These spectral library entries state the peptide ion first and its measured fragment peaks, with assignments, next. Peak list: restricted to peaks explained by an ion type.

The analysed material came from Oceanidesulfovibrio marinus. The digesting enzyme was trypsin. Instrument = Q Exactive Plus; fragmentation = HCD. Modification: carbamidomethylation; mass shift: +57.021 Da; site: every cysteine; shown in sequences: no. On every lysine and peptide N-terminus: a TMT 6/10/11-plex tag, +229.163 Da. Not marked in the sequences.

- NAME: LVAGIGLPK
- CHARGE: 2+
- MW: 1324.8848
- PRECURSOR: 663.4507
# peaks
230.17 (96) (tag ion);
268.17 (24) (int GLP);
343.25 (58) (b1);
376.28 (37) (y1);
442.32 (42) (b2);
473.33 (100) (y2);
513.36 (41) (b3);
570.38 (22) (b4);
643.43 (31) (y4);
654.44 (96) (prec-H2O++);
683.46 (24) (b5);
740.49 (24) (b6);
813.54 (20) (y6);
853.57 (30) (b7);
884.58 (27) (y7)
//
P(correct): 0.99

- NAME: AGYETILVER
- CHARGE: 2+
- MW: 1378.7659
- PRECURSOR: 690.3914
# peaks
175.12 (100) (y1);
230.17 (72) (tag ion);
273.21 (13) (a1);
287.13 (11) (y2-NH3);
301.21 (21) (b1);
386.20 (8) (y3-NH3);
521.29 (8) (b3);
622.34 (14) (a4);
650.33 (12) (b4);
723.39 (22) (a5);
730.45 (11) (y6);
751.38 (19) (b5);
836.47 (13) (a6);
864.47 (26) (b6);
977.55 (23) (b7);
1076.62 (9) (b8);
1079.57 (14) (y9);
1205.66 (12) (b9)
//
P(correct): 0.99

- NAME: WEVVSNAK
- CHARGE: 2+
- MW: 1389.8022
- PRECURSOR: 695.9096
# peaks
230.17 (100) (tag ion);
376.27 (31) (y1);
388.25 (8) (a1);
416.25 (20) (b1);
447.31 (11) (y2);
545.29 (33) (b2);
561.36 (8) (y3);
644.36 (24) (b3);
648.39 (28) (y4);
686.90 (8) (prec-H2O++);
687.40 (17) (prec-NH3++);
743.43 (17) (b4);
747.46 (20) (y5);
846.52 (14) (y6);
975.57 (16) (y7)
//
P(correct): 0.99